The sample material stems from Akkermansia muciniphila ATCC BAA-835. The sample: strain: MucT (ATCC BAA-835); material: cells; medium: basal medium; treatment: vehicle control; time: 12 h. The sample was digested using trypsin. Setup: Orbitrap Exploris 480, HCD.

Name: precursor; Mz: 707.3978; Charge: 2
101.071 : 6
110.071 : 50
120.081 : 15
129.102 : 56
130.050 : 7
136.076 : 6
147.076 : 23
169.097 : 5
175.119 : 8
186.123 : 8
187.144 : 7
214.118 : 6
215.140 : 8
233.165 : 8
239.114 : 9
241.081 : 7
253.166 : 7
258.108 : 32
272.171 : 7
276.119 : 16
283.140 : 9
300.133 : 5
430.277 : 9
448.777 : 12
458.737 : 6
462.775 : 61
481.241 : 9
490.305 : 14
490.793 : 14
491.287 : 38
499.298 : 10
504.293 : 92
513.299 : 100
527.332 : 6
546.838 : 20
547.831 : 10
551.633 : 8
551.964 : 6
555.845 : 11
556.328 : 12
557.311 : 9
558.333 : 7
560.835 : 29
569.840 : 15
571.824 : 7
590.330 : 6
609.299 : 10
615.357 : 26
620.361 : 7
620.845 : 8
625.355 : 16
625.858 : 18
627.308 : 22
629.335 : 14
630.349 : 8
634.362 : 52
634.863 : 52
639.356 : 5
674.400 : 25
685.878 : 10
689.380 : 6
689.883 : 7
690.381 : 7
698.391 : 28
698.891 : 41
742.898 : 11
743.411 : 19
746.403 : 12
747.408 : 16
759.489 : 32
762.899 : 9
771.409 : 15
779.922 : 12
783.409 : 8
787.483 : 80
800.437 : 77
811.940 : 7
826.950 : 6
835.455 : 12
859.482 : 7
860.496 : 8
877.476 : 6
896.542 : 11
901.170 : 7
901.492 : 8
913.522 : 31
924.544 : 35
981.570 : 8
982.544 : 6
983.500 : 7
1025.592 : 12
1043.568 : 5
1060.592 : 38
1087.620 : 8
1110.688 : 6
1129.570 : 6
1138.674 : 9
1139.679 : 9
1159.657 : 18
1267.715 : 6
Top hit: LRSGLFIHTIEQ
Assignment confidence: near certain
Precursor error: +2.4 ppm
Intensity explained: 55%
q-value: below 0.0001
Species: Akkermansia muciniphila
Matched peaks: imm. Q = 101.071, imm. H = 110.071, imm. F = 120.081, y1-NH3 = 130.050, y1 = 147.076, internal TI-CO = 187.144, internal TI = 215.140, internal HT = 239.114, b2-NH3 = 253.166, y2-H2O = 258.108, y2 = 276.119, b8^2 = 462.775, internal HTIE = 481.241, b9-H2O^2 = 504.293, b9^2 = 513.299, b5 = 527.332, b10-H2O^2 = 560.835, b10^2 = 569.840, y5-H2O = 609.299, b11-H2O^2 = 625.355, b11-H2O^2 isotope = 625.858, y5 = 627.308, b11^2 = 634.362, b11^2 isotope = 634.863, b6 = 674.400, precursor-H2O^2 = 698.391, precursor-H2O^2 isotope = 698.891, a7 = 759.489, b7 = 787.483, a8 = 896.542, b8 = 924.544, y8-H2O = 982.544, b9 = 1025.592, b10 = 1138.674, b10 isotope = 1139.679, b11 = 1267.715